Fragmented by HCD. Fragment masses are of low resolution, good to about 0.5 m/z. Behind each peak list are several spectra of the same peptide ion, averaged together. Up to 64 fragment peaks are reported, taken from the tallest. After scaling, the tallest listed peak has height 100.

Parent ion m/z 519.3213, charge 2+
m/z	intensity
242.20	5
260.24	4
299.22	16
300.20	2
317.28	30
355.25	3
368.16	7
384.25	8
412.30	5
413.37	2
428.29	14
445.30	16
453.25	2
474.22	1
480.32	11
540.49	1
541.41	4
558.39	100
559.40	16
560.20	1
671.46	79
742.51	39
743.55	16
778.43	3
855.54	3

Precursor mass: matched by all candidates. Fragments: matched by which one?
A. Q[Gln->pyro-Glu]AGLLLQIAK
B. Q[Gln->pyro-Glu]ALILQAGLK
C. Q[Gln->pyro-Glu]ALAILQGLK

(C)
Matched b and y ions: 2 for A, 6 for B and 10 for C.

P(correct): 0.99
Explained peaks: y2 260.24 | y3 317.28 | y4 445.30 | y5 558.39 | y6 671.46 | y7 742.51 | y8 855.54 | b5 480.32 | b8 778.43 | y2-H2O 242.20 | y3-H2O 299.22 | y5-NH3 541.41 | y4-NH3 or y8^2+ 428.29 | y5 iso1 559.40 | y7 iso1 743.55